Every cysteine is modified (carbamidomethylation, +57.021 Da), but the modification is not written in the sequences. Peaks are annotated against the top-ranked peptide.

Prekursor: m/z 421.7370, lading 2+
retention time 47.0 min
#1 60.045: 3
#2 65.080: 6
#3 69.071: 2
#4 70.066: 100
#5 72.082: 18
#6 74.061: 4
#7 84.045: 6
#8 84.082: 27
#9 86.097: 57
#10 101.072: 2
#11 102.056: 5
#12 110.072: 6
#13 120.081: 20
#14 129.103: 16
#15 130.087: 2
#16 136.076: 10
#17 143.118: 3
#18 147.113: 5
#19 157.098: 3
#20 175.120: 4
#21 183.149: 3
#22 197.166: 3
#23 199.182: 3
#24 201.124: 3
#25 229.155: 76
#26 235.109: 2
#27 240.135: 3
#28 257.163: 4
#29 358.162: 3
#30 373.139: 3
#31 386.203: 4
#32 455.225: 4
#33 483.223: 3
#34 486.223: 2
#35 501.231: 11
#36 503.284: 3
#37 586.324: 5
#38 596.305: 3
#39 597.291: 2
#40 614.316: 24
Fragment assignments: none made
Interpretation: no reliable match

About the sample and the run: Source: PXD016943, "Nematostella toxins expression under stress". The sample derives from Nematostella vectensis. Proteins were subjected to digestion with trypsin. Acquisition: HCD on Q Exactive.